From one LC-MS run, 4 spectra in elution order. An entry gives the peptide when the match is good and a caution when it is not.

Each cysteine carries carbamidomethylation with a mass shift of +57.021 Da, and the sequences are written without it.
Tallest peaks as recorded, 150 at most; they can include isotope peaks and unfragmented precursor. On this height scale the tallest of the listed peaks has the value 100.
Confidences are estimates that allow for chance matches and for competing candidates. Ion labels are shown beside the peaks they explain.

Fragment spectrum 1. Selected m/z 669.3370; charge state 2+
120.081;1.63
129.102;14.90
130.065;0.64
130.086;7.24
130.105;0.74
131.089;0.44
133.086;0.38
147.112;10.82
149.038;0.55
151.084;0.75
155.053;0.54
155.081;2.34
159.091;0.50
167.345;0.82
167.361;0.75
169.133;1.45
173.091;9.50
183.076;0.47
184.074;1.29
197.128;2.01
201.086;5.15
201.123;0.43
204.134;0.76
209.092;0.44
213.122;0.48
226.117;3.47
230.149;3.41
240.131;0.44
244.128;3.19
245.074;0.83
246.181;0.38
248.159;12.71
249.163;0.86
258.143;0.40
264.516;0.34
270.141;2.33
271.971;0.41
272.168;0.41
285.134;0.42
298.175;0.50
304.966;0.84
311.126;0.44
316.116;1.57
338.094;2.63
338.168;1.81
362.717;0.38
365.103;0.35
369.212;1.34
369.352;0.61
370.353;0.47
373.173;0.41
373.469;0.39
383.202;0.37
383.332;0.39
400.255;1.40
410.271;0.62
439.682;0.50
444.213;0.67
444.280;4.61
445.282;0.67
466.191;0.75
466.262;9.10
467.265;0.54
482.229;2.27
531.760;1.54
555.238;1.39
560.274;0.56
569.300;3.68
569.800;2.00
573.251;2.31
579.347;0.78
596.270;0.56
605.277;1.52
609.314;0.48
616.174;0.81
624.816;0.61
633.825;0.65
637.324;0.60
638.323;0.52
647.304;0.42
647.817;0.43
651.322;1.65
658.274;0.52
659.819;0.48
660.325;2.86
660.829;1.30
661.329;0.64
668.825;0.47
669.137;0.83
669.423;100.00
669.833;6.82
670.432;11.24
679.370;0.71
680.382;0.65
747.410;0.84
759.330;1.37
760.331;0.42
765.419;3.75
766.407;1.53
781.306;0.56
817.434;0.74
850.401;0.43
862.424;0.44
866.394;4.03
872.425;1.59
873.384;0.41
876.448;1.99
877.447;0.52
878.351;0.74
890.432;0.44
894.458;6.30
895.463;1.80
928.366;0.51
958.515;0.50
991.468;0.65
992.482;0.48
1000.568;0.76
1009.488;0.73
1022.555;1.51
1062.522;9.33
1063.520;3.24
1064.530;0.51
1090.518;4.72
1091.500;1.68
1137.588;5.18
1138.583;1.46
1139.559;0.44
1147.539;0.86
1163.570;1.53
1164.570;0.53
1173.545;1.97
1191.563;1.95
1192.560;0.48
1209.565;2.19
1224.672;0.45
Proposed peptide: no confident match

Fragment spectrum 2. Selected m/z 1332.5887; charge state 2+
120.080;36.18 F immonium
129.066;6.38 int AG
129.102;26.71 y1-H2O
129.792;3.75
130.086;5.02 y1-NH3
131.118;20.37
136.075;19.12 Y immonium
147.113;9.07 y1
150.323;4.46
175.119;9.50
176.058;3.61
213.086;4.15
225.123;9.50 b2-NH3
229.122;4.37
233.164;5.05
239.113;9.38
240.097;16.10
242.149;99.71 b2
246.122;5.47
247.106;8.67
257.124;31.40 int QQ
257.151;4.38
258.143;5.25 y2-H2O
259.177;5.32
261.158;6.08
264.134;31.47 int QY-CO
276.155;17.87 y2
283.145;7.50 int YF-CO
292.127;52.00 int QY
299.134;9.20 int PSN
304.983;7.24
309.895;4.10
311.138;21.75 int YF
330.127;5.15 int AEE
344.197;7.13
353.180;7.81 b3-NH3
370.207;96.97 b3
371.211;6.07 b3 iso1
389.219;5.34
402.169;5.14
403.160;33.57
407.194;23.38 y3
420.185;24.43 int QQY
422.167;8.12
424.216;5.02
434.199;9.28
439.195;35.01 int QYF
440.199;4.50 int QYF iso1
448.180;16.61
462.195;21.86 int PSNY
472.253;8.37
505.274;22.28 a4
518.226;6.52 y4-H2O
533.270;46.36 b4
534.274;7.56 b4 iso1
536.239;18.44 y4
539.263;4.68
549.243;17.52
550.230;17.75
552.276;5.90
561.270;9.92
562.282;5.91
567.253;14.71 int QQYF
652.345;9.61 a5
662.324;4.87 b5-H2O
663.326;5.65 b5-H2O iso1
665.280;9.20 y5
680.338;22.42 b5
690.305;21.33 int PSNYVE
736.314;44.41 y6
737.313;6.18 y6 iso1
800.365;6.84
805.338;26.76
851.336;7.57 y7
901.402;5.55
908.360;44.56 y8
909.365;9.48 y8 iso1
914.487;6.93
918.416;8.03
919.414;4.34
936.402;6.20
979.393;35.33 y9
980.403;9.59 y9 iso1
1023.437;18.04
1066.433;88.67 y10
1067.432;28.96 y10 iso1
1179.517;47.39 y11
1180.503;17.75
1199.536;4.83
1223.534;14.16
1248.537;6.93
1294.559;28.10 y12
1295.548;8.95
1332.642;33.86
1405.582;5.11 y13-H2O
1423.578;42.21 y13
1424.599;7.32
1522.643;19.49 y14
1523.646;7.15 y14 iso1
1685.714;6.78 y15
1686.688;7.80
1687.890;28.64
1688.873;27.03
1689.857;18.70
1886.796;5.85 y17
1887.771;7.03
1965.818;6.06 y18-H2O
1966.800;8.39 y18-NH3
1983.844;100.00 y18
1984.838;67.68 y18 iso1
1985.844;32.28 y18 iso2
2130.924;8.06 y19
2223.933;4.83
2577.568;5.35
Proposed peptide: IQQYFPSNYVEDISAGDAEEMEK via the M+1 peak
Estimated probability: 0.99
Modified residues: none
Intensity explained: 72%
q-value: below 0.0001
Species: Mus musculus

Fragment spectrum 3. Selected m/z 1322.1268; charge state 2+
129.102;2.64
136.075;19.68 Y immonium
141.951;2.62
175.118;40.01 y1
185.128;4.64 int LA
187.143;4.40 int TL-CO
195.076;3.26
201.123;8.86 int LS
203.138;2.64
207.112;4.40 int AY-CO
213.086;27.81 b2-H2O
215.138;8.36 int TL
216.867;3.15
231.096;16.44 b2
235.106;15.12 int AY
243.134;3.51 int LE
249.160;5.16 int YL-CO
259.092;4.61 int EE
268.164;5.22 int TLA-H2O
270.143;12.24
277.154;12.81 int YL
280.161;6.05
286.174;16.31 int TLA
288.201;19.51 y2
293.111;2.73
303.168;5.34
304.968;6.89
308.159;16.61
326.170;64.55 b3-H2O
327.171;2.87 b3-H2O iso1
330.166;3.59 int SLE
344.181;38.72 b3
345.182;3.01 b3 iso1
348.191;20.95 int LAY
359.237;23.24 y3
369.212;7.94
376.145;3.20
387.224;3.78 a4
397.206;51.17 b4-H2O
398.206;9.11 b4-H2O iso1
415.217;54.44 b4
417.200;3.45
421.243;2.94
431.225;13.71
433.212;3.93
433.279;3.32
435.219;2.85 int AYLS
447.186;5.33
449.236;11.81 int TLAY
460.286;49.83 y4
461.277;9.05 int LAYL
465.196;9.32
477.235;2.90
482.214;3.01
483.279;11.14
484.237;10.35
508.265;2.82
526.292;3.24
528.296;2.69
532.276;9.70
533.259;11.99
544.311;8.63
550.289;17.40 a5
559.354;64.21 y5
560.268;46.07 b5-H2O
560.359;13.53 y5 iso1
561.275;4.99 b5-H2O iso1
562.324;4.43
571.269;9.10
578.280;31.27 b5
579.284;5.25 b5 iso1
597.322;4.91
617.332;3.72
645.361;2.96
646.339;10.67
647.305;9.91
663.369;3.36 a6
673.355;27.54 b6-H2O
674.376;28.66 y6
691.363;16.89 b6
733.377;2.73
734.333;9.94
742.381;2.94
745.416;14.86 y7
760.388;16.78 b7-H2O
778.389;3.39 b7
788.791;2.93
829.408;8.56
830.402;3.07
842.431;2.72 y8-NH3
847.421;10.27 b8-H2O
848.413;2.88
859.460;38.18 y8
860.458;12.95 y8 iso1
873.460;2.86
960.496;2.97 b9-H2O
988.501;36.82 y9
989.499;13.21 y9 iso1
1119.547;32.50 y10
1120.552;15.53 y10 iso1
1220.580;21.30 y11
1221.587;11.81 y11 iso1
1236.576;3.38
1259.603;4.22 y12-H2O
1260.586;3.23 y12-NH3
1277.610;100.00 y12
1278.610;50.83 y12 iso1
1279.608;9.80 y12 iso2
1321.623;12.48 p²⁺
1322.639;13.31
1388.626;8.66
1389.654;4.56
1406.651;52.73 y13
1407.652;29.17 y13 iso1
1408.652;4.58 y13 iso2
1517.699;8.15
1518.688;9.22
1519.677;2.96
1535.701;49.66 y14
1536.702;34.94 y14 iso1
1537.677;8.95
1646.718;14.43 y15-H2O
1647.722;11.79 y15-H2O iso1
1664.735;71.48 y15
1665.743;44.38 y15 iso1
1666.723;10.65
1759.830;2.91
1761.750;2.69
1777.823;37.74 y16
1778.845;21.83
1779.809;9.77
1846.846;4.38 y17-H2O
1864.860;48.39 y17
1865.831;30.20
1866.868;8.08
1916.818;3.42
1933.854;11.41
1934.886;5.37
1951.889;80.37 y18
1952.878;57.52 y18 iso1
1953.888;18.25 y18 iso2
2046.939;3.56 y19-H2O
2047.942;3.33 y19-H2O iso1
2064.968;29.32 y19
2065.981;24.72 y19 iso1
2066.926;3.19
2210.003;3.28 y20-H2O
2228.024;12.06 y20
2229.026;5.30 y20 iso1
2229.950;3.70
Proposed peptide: ETLAYLSSLEEEGTMENADVTALR via the M+1 peak
Estimated probability: 0.99
Modified residues: none
Intensity explained: 81%
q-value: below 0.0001
Species: Mus musculus

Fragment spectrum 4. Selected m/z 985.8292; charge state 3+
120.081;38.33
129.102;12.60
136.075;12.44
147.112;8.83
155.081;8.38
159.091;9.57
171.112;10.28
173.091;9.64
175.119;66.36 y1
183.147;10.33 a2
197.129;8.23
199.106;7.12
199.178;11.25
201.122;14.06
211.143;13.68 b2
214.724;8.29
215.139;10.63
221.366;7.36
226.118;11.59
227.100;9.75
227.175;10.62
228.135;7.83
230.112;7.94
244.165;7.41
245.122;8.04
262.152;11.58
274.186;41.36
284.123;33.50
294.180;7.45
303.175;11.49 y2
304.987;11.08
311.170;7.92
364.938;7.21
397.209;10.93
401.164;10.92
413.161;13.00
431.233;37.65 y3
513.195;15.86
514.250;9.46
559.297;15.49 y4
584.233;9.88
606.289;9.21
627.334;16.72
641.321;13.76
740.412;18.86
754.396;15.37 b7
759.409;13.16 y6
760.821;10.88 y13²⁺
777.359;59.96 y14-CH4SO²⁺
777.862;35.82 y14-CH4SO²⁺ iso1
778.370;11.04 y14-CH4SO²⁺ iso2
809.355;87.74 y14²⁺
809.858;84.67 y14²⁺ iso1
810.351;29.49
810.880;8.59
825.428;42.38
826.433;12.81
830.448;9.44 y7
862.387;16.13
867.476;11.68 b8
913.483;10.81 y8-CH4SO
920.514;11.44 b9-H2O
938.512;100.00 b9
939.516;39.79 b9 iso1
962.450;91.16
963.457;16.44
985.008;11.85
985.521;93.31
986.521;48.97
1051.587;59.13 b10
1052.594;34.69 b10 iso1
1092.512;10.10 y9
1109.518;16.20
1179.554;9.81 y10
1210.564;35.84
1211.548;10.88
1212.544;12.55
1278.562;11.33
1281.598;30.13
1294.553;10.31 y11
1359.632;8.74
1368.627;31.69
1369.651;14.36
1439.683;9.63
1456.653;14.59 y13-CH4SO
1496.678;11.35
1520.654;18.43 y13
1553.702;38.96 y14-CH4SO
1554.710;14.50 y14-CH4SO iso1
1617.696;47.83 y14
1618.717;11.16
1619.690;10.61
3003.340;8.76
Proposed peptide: LPLTEAELALIATPPEDSDM(+15.99)ASLQQQR via the M+2 peak
Estimated probability: 0.99
Modified residues: oxidation on M20
Intensity explained: 46%
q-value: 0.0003
Species: Mus musculus

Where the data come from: The sample comes from Mus musculus. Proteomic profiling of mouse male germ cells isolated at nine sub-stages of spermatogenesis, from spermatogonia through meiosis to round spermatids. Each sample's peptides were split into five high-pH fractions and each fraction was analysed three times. Sample details: material: male germ cells; fraction: fraction 1. Enzyme used for proteolysis: trypsin. The fragmentation method was HCD, and the measurements were made on Q Exactive HF.